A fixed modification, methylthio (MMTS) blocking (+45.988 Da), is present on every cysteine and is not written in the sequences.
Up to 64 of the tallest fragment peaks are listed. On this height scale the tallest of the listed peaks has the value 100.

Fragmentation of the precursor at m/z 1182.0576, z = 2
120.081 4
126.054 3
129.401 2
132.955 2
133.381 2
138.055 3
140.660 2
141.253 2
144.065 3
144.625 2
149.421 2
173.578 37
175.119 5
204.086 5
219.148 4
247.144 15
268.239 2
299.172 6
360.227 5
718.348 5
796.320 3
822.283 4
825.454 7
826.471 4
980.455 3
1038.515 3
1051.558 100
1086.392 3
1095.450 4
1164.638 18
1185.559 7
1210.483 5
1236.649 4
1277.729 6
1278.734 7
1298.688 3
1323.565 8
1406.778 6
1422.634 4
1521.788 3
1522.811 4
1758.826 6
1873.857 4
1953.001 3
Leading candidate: VFIMDSCDELIPEYLNFIR - very high, 99%
Formula: C107H163N23O31S3
Precursor mass error: -1.7 ppm
Share of listed intensity explained: 56%
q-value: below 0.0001
Source protein: Heat shock protein HSP 90-beta (Hsp90ab1, P11499)
Position in protein: 360-378
Species: Mus musculus
Fragment assignments:
120.081  imm(F)
175.119  y1
219.148  a2
247.144  b2
360.227  b3
825.454  y6
1051.558  y8
1086.392  b9
1164.638  y9
1277.729  y10
1278.734  y10 iso1
1406.778  y11
1521.788  y12

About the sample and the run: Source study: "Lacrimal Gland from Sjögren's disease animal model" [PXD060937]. This one is from Mus musculus. Sample conditions: material: lacrimal gland; strain: NOR/LtJ (NOD-derived); health: Sjögren's disease model (dry eye); time: 38 weeks of age; extract: urea lysate, S-Trap tryptic digest. Peptides were generated by digestion with trypsin. Data were collected with HCD fragmentation on Orbitrap Fusion ETD.